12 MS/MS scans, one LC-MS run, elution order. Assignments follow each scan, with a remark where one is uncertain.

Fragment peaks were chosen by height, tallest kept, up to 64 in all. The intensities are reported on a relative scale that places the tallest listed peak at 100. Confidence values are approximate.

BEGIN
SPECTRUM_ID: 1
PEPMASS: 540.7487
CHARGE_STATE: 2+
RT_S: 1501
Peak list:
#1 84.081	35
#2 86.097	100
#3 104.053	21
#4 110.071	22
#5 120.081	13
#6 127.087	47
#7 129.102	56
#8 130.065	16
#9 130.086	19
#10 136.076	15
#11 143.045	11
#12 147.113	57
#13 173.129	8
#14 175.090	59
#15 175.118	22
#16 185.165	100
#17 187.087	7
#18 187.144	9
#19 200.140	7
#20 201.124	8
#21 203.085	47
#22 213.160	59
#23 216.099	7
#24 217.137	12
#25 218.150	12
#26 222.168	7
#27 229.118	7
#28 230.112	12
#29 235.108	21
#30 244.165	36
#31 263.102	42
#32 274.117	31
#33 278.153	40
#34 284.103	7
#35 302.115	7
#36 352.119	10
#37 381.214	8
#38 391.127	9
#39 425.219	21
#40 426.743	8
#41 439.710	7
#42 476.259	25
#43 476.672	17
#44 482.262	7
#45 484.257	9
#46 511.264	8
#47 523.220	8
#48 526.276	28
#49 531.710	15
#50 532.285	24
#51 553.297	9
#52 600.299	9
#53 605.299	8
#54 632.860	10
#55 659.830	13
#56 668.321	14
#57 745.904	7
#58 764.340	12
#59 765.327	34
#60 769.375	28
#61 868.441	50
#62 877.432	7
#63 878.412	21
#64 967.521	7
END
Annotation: y1 +K (147.113), y2 +P (244.165), y5 +Q[Deamidated]TM (605.299), y6 +C[Carbamidomethyl] (765.327), y7 +I (878.412), y7 2+ (439.710), b2 +AM (203.085), y1-H2O (129.102), y1-NH3 (130.086), a2 (175.090), internal C[Carbamidomethyl]Q[Deamidated]T (391.127), immonium K-NH3 (84.081), immonium L/I (86.097), immonium M (104.053)
Potential peptides:
* AMIC[Carbamidomethyl]Q[Deamidated]TMPK, 0.99

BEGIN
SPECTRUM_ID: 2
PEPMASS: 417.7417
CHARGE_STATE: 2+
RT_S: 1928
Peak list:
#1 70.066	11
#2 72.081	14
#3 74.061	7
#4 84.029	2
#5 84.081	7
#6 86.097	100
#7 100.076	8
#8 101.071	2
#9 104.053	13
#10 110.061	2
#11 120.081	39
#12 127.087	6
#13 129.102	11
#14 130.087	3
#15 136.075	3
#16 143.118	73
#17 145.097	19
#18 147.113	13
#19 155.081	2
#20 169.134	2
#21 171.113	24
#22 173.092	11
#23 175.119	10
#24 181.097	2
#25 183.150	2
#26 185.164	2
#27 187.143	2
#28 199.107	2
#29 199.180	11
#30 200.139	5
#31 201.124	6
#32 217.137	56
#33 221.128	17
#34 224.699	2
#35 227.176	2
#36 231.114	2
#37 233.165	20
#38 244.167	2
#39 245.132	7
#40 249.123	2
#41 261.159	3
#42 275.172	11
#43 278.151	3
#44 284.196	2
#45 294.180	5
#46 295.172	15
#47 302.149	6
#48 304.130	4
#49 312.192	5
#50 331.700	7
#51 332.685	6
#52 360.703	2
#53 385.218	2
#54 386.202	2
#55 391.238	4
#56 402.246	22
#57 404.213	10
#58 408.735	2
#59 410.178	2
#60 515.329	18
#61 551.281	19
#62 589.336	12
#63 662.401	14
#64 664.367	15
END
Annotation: y1 +K (147.113), y2 +Q (275.172), y3 +Q[Deamidated] (404.213), y4 +F (551.281), y5 +L (664.367), y5 2+ (332.685), b2 +VA (171.113), b3 +L (284.196), y1-H2O (129.102), y1-NH3 (130.087), y3-H2O (386.202), a2 (143.118), precursor-H2O 2+ (408.735), internal LF-CO (233.165), internal LF (261.159), immonium V (72.081), immonium K-NH3 (84.081), immonium L/I (86.097), immonium Q (101.071), immonium F (120.081)
Potential peptides:
* VALFQ[Deamidated]QK, 0.95

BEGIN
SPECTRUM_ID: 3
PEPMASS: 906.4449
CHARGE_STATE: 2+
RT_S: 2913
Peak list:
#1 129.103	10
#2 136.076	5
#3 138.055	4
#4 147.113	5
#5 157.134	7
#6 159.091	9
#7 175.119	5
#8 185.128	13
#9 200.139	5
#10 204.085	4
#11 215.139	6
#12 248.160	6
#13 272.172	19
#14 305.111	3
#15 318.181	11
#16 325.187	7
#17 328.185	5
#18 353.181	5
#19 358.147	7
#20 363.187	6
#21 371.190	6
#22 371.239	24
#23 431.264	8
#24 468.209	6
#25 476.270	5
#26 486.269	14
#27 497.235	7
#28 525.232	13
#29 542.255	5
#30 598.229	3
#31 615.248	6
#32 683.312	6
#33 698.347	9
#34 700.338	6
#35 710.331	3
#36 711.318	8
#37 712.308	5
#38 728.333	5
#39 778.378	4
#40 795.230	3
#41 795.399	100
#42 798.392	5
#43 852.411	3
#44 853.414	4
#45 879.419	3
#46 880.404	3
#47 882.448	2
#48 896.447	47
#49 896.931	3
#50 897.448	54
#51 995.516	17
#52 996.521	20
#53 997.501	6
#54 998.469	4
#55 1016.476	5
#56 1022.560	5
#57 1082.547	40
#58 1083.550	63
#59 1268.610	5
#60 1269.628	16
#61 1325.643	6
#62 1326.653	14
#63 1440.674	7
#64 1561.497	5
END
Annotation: y1 +R (175.119), y2 +P (272.172), y3 +V (371.239), y4 +D (486.269), y6 +PD (698.347), y7 +P (795.399), y8 +T (896.447), y9 +V (995.516), y10 +S (1082.547), y11 +W (1268.610), y12 +G (1325.643), b2 +IA (185.128), b4 +AD (371.190), b6 +NG (542.255), b7 +W (728.333), y7-NH3 (778.378), y8-NH3 (879.419), b4-H2O (353.181), b5-NH3 (468.209), b6-NH3 (525.232), b7-H2O (710.331), a2 (157.134), a7 (700.338), precursor-NH3 2+ (896.931), immonium W (159.091), y8 M+1 (897.448), y9 M+1 (996.521), y10 M+1 (1083.550), y12 M+1 (1326.653)
Potential peptides:
* IAADNGWSVTPPDDVPR as its M+2 isotope, 0.98

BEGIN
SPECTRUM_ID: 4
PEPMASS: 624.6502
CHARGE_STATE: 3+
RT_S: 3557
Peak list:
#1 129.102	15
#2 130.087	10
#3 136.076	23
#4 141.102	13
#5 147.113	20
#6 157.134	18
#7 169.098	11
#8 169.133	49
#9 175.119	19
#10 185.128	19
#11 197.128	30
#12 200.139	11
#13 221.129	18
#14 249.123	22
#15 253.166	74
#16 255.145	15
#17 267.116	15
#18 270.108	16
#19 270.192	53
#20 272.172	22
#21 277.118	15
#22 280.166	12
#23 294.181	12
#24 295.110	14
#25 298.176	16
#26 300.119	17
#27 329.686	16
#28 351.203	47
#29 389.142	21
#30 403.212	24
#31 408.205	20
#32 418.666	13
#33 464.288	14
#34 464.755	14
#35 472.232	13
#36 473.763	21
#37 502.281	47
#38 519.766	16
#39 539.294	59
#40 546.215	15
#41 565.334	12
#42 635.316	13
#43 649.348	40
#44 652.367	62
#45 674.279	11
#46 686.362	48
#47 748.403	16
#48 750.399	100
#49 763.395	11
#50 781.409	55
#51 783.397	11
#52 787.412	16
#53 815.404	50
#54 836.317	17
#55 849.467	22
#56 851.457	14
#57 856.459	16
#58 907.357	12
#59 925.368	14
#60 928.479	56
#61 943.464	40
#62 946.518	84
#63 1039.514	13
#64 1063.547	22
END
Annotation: y1 +K (147.113), y2 +F (294.181), y3 +G (351.203), y4 +I (464.288), y5 +T (565.334), y6 +S (652.367), y7 +E (781.409), y8 +F (928.479), b2 +IR (270.192), b5 +PGD (539.294), b6 +F (686.362), b7 +E (815.404), b7 2+ (408.205), b8 +Q (943.464), b8 2+ (472.232), y1-H2O (129.102), y1-NH3 (130.087), y7-H2O (763.395), y9-NH3 (1039.514), y9-H2O 2+ (519.766), b2-NH3 (253.166), b3-H2O 2+ (175.119), a7 (787.412), internal FE-CO (249.123), internal PGD (270.108), internal FE (277.118), internal PGDFEQ (674.279)
Potential peptides:
* IRPGDFEQFESTIGFK as its M+1 isotope, 0.99

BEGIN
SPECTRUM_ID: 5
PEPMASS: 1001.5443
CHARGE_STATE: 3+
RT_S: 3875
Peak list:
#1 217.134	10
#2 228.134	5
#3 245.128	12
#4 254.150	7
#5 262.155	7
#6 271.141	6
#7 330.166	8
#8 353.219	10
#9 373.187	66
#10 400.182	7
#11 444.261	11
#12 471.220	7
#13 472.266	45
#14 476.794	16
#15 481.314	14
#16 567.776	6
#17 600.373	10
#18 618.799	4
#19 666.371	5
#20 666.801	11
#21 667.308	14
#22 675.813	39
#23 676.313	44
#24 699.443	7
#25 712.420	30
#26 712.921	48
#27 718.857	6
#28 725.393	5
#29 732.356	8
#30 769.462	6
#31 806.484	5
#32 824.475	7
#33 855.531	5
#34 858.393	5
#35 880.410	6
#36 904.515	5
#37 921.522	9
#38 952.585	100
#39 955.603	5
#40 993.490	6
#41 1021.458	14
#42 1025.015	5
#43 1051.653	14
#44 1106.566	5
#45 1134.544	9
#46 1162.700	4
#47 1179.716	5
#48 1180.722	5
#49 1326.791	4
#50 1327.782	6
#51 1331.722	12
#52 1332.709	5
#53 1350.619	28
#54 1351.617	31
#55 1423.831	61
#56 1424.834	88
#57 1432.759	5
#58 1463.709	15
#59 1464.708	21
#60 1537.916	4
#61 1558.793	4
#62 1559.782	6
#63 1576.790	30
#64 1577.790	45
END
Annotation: y5 (600.373), y6 +V (699.443), y8 +GV (855.531), y9 +P (952.585), y9 2+ (476.794), y10 +V (1051.653), y11 +Q (1179.716), y12 +F (1326.791), y13 +P (1423.831), y13 2+ (712.420), b3 +AAQ (271.141), b4 +E (400.182), b5 +A (471.220), b9 (858.393), b10 +Y (1021.458), b11 +L (1134.544), b11 2+ (567.776), b13 +TD (1350.619), b13 2+ (675.813), b14 +I (1463.709), b14 2+ (732.356), b15 +I (1576.790), b13-H2O 2+ (666.801), internal PF-CO (217.134), internal QV (228.134), internal PF (245.128), internal VPG (254.150), internal LTD (330.166), internal VPGV (353.219), internal PFQ (373.187), internal PGVVK (481.314), b13-H2O 2+ M+1 (667.308), b13 2+ M+1 (676.313), y13 2+ M+1 (712.921), y11 M+1 (1180.722), b13 M+1 (1351.617), y13 M+1 (1424.834), b14 M+1 (1464.708), b15 M+1 (1577.790)
Potential peptides:
* AAQEASDKGYLTDIIPFQVPGVVKPVEK as its M+3 isotope, 0.99

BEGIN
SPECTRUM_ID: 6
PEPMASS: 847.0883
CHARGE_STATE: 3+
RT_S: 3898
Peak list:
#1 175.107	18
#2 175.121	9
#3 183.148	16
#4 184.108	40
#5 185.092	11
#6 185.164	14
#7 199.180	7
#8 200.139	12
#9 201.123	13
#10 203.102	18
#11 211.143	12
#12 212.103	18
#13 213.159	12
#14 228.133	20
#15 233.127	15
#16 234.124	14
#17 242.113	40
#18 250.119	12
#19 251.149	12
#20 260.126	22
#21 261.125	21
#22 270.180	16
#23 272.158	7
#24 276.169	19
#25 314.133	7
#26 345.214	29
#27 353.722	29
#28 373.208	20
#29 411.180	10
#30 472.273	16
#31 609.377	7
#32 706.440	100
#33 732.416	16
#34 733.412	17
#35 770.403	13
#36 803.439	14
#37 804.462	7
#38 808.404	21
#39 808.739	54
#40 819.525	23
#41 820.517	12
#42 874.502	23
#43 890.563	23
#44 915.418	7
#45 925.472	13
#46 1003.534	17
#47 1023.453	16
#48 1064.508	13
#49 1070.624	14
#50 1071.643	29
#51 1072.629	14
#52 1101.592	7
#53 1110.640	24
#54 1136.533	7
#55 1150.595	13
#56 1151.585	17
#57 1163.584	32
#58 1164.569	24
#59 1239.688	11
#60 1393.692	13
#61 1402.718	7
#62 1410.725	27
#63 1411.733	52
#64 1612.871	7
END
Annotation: y7 (733.412), y11 (1151.585), y13 +PY (1411.733), y14 2+ +K (770.403), y16 2+ +YF (925.472), y18 2+ +DY (1064.508), y20 2+ +PT (1163.584), b2 +NP (212.103), y13-H2O (1393.692), a2 (184.108)
Potential peptides:
* NPPTDYYFKPYFEAATDLGTVK as its M+2 isotope, 0.55
* NPDVTYLTNSFTQLSQPRNSTR, 0.05

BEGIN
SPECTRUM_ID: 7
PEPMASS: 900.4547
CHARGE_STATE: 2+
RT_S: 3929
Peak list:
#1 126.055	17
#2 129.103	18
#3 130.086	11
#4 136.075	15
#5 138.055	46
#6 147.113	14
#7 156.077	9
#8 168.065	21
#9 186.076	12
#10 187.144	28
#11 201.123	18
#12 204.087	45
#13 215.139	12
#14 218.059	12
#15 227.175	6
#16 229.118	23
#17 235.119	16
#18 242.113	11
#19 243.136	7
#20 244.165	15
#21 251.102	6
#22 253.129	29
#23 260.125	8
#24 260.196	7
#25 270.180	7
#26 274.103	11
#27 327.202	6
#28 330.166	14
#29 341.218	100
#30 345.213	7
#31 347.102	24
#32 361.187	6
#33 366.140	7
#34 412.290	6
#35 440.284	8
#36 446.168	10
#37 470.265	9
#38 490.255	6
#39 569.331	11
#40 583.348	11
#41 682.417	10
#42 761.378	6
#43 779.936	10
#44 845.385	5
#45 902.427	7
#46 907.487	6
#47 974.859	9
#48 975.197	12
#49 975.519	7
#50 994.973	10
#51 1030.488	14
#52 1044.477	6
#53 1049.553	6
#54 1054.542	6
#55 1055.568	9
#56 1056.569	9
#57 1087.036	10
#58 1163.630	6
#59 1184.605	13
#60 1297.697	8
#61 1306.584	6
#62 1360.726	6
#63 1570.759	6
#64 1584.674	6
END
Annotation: y1 +K (147.113), y2 +P (244.165), y3 +P (341.218), y6 +DLL (682.417), b2 +VE (229.118), y1-H2O (129.103), y1-NH3 (130.086), a2 (201.123), internal ESG (274.103)
Potential peptides:
* VESGELEADWDLLPPK as its M+2 isotope, 0.85

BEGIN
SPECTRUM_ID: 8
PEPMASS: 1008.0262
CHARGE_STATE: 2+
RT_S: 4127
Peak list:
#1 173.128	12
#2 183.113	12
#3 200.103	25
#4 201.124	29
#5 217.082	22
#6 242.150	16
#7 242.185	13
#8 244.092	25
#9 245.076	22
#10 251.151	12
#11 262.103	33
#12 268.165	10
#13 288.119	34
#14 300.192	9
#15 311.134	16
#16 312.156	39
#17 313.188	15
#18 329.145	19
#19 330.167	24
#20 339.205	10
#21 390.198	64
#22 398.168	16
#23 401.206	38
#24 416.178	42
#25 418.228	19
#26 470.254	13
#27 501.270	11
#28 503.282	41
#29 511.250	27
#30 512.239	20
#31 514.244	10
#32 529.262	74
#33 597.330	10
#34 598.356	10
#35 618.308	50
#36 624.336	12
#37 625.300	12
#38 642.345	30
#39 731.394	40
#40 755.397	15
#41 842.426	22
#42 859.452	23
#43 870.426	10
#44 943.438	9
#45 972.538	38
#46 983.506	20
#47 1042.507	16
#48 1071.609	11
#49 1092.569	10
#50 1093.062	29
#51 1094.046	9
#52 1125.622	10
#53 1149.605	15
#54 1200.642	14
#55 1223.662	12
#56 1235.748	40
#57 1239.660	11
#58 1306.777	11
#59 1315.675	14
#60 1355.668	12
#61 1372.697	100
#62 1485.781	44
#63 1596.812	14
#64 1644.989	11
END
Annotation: y2 +QD (262.103), y3 +K (390.198), y4 +L (503.282), y5 +D (618.308), y6 +L (731.394), y7 +Q (859.452), y8 +L (972.538), y9 +V (1071.609), y10 +E (1200.642), y11 +D (1315.675), y12 +G (1372.697), y13 +I (1485.781), b2 +IS (201.124), b3 +E (330.167), b4 +A (401.206), b5 +Q (529.262), b6 +I (642.345), b9 +GDE (943.438), b10 +V (1042.507), y2-H2O (244.092), y2-NH3 (245.076), y7-NH3 (842.426), y12-NH3 (1355.668), y14-NH3 (1596.812), b2-H2O (183.113), b3-H2O (312.156), b5-H2O (511.250), b5-NH3 (512.239), b6-H2O (624.336), a2 (173.128), a5 (501.270), internal AQ (200.103), internal SE (217.082), internal QI (242.150), internal LK (242.185), internal SEA (288.119), internal EAQ-H2O (311.134), internal AQI (313.188), internal EAQ (329.145), internal SEAQ (416.178)
Potential peptides:
* ISEAQIGDEVLQLDLKQD as its M+1 isotope, 0.99

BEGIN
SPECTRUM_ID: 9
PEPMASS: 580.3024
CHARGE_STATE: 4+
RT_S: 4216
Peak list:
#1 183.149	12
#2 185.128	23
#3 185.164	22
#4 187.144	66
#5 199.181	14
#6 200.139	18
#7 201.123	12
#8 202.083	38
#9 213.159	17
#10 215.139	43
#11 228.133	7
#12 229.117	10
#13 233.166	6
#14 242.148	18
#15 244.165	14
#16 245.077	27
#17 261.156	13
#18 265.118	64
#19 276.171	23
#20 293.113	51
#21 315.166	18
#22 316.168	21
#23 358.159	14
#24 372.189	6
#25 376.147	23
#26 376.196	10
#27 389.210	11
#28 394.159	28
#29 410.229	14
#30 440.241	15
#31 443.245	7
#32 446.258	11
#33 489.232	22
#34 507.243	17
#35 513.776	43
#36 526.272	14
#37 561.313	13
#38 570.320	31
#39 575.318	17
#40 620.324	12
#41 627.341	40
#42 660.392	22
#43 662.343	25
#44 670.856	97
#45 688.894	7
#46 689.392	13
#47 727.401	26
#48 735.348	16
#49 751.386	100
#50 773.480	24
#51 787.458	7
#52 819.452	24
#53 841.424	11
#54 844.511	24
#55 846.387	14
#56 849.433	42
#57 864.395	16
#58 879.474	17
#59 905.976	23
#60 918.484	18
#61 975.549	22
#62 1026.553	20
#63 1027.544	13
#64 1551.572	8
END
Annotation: y2 +NK (261.156), y3 +Q (389.210), y4 +H (526.272), y6 +PQ (751.386), y6 2+ (376.196), y7 +K (879.474), y7 2+ (440.241), y8 +F (1026.553), y8 2+ (513.776), y9 2+ +I (570.320), y10 2+ +N (627.341), y11 2+ +S (670.856), y12 2+ +L (727.401), y14 2+ +DE (849.433), y15 2+ +I (905.976), b2 +YE (293.113), b3 +T (394.159), b4 +L (507.243), b5 +I (620.324), b6 +D (735.348), b7 +E (864.395), y3-NH3 (372.189), y11-NH3 2+ (662.343), b3-H2O (376.147), b4-H2O (489.232), b7-H2O (846.387), a2 (265.118), internal TL-CO (187.144), internal NI-CO (200.139), internal LS (201.123), internal SN (202.083), internal TL (215.139), internal NI (228.133), internal ID (229.117), internal DE (245.077), internal FK (276.171), internal LSN (315.166), internal IDE (358.159)
Potential peptides:
* YETLIDELSNIFKPQHQNK as its M+1 isotope, 0.99

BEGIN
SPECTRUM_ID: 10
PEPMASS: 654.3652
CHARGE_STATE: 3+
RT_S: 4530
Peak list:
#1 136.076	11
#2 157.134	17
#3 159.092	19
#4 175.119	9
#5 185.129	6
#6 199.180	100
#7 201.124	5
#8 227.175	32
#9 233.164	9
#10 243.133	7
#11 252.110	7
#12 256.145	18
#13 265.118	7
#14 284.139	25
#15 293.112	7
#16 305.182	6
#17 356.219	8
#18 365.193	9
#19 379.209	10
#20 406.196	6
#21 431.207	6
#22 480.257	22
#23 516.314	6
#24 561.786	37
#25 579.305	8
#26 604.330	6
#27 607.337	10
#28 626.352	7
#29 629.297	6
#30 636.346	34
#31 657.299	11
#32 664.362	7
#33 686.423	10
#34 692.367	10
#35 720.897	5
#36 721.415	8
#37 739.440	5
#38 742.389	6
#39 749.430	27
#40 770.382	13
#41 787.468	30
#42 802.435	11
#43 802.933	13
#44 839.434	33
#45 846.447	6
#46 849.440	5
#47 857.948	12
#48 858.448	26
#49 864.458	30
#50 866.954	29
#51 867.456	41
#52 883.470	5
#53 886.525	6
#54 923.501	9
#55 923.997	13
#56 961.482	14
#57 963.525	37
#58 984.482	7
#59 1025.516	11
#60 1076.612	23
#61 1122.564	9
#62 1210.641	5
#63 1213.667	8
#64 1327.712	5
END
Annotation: y1 +R (175.119), y3 +GF (379.209), y4 +T (480.257), y6 +GV (636.346), y7 +L (749.430), y8 +D (864.458), y9 +V (963.525), y10 +L (1076.612), y11 +H (1213.667), y11 2+ (607.337), y12 +N (1327.712), y12 2+ (664.362), y13 2+ +L (720.897), y14 2+ +Y (802.435), y15 2+ +E (866.954), y16 2+ +I (923.501), b2 +II (227.175), b3 +E (356.219), b7 (883.470), b10 +LVD (1210.641), y8-H2O (846.447), y15-H2O 2+ (857.948), y15-NH3 2+ (858.448), a2 (199.180), internal VT (201.124), internal IE (243.133), internal NH (252.110), internal EY-CO (265.118), internal EY (293.112), internal LNH (365.193), internal IEY (406.196), immonium Y (136.076), y14 2+ M+1 (802.933), y15 2+ M+1 (867.456), y16 2+ M+1 (923.997)
Potential peptides:
* IIEYLNHLVDLGVTGFR as its M+2 isotope, 0.99

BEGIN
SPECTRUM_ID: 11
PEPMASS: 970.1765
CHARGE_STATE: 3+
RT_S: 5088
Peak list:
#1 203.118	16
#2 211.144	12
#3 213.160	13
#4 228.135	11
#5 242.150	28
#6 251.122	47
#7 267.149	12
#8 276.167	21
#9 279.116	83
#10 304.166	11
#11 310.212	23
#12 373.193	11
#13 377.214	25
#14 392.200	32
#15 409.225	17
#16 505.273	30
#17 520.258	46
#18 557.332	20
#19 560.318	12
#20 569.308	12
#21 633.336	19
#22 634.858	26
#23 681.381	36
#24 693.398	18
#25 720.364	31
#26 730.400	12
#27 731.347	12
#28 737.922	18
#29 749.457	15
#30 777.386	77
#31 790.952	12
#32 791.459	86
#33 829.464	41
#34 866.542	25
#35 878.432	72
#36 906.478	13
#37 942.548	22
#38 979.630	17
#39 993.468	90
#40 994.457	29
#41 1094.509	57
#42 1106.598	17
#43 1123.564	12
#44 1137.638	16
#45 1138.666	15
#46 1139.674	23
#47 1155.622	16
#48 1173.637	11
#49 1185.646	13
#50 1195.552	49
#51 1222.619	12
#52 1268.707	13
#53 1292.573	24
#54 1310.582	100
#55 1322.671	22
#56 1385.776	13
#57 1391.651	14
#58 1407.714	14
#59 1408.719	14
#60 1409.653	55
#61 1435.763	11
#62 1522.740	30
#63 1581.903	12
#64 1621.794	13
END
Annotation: y2 +TR (276.167), y3 +T (377.214), y4 +Q (505.273), y5 +Q (633.336), y6 +S (720.364), y7 +G (777.386), y8 +T (878.432), y9 +D (993.468), y10 +T (1094.509), y11 +T (1195.552), y12 +D (1310.582), y13 +V (1409.653), y14 +L (1522.740), y15 +V (1621.794), b2 +FM (279.116), b3 +L (392.200), b4 +Q (520.258), b6 +PL (730.400), b7 +V (829.464), b8 +I (942.548), b11 +GSS (1173.637), b13 +IV (1385.776), y12-H2O (1292.573), y13-H2O (1391.651), b11-H2O (1155.622), b12-H2O (1268.707), a2 (251.122), internal PL (211.144), internal LV (213.160), internal LQ (242.150), internal PLV (310.212), internal MLQ (373.193)
Potential peptides:
* FMLQPLVIGSSIVLVDTTDTGSQQTTR as its M+1 isotope, 0.99

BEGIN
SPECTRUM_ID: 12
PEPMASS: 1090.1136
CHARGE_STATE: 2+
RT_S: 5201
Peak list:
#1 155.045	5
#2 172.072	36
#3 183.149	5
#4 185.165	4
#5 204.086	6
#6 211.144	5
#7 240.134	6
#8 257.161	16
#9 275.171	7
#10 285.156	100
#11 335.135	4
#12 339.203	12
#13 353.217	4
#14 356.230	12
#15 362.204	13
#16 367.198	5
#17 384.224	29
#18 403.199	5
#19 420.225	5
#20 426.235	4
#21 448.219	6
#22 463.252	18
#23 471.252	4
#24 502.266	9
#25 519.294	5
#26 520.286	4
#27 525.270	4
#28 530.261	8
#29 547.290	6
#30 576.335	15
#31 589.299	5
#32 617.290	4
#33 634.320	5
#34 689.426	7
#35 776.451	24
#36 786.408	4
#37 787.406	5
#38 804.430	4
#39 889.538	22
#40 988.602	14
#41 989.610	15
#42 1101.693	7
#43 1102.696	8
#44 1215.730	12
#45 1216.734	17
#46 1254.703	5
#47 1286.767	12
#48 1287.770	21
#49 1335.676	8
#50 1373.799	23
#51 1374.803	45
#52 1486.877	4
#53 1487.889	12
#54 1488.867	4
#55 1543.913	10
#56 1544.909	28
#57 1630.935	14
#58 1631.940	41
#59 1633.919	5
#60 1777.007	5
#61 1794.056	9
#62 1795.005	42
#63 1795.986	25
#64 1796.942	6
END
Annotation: y3 +GAK (275.171), y4 +S (362.204), y5 +T (463.252), y6 +L (576.335), y7 +L (689.426), y8 +S (776.451), y9 +L (889.538), y10 +V (988.602), y11 +L (1101.693), y12 +N (1215.730), y13 +A (1286.767), y14 +S (1373.799), y15 +L (1486.877), y16 +G (1543.913), y17 +S (1630.935), b2 +GN (172.072), b3 +L (285.156), b4 +V (384.224), b5 +Y (547.290), b6 +S (634.320), b8 +GL (804.430), b2-NH3 (155.045), b4-NH3 (367.198), b5-NH3 (530.261), b6-NH3 (617.290), b8-H2O (786.408), b8-NH3 (787.406), a3 (257.161), a4 (356.230), a5 (519.294), y10 M+1 (989.610), y11 M+1 (1102.696), y12 M+1 (1216.734), y13 M+1 (1287.770), y14 M+1 (1374.803), y15 M+1 (1487.889), y16 M+1 (1544.909), y17 M+1 (1631.940)
Potential peptides:
* GNLVYSGLSANLVLSLLTSGAK as its M+2 isotope, 0.98

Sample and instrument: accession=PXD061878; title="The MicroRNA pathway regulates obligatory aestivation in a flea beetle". The sample was obtained from Psylliodes chrysocephalus. Sample details: material: whole body, adult females (pool of 4). Proteolysis: trypsin. Fragmentation by HCD; spectra measured on Q Exactive.